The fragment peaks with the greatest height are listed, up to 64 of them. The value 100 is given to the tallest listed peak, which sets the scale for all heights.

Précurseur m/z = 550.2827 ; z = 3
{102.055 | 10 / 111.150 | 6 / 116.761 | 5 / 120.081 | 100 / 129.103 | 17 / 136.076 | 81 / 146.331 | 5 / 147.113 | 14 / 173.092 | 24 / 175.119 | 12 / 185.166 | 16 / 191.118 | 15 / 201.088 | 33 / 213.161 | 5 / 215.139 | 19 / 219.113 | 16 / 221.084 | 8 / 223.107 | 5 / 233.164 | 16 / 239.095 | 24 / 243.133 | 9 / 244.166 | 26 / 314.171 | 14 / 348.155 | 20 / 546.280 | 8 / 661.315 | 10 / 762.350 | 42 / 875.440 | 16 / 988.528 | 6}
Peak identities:
mz,ion
175.12,y1
546.28,y4
762.35,y6
875.44,y7
201.09,b2
314.17,b3
661.32,b6
988.53,b9
102.06,a1
173.09,a2
191.12,FA-28 internal
215.14,IT internal
219.11,FA internal
243.13,EL internal
348.16,FAE internal
120.08,immonium F
Proposed peptide: EAIFAELITDFHSR, probability 99%
Mods: none | Theoretical neutral mass: 1647.8257 Da | Mass error: +0.4 ppm | Intensity explained: 61% | Source protein: Uncharacterized HTH-type transcriptional regulator YdgC (ydgC, P96701) | Location: 52-65 | Measured neutral mass: 1647.826 Da

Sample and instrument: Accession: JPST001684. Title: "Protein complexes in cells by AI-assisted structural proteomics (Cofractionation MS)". The biological source of the sample is Bacillus subtilis subsp. subtilis str. 168. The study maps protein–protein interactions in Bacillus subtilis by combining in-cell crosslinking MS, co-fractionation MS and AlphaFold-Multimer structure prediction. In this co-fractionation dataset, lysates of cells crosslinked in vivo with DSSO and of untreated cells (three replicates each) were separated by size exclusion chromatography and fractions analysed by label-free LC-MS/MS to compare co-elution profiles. Recorded for this sample: strain: 168. The proteins were cleaved with trypsin. The data come from Q Exactive.